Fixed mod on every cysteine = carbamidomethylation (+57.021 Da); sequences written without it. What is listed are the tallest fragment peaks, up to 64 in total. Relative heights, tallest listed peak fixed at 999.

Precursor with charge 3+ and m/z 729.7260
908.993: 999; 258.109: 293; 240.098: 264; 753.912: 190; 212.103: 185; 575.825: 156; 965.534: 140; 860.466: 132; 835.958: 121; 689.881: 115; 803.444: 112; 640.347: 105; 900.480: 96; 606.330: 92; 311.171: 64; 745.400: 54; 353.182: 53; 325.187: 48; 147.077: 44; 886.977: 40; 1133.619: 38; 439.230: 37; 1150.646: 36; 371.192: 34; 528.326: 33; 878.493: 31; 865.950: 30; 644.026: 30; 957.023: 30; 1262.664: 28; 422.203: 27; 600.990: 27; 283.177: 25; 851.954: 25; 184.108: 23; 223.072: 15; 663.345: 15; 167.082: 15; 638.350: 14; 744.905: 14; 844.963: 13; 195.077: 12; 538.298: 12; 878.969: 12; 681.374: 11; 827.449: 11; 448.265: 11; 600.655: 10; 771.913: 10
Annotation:
147.077 → y1
528.326 → y4
448.265 → y7++
1150.646 → y10
575.825 → y10++
640.347 → y11++
689.881 → y12++
753.912 → y13++
803.444 → y14++
860.466 → y15++
908.993 → y16++
606.330 → y16+++
965.534 → y17++
644.026 → y17+++
258.109 → b2
371.192 → b3
878.493 → y7-NH3
1133.619 → y10-NH3
1262.664 → y11-NH3
681.374 → y12-NH3++
744.905 → y13-H2O++
745.400 → y13-NH3++
851.954 → y15-NH3++
900.480 → y16-NH3++
957.023 → y17-NH3++
240.098 → b2-H2O
353.182 → b3-H2O
663.345 → b6-H2O
184.108 → internal PN-CO
212.103 → internal PN
311.171 → internal PNV
325.187 → internal LPN
439.230 → internal PNVQ
538.298 → internal PNVQV
Proposed sequence: EQLPNVQVEGPTPNRPRKQ
ID confidence: 99%
Molecular formula: C93H155N31O30
Calculated mass: 2186.1556 Da
Error: +0.3 ppm
Matched intensity: 90%
Backbone bonds with an ion: 11 of 18
Taxon: Mus musculus
Precursor neutral mass: 2186.156 Da
Stretches of unproven order: E1-Q2, G10-T12, P13-R15, P16-K18

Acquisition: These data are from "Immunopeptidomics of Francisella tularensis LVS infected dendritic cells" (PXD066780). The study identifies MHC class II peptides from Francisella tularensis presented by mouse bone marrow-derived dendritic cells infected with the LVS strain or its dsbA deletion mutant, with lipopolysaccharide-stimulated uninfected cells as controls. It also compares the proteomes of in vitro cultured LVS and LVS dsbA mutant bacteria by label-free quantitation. MHC-II (I-Ab) complexes were immunoprecipitated with Y-3P antibody, acid-eluted and cleaned by SCX and C18 solid-phase extraction. Bacterial pellets were lysed in SDC and digested with Lys-C/trypsin. Nano-LC C18 reversed phase with positive-mode HCD DDA on a Q Exactive. Digestion: none; peptides measured without protease treatment. The mass spectrometer used for acquisition was Q Exactive.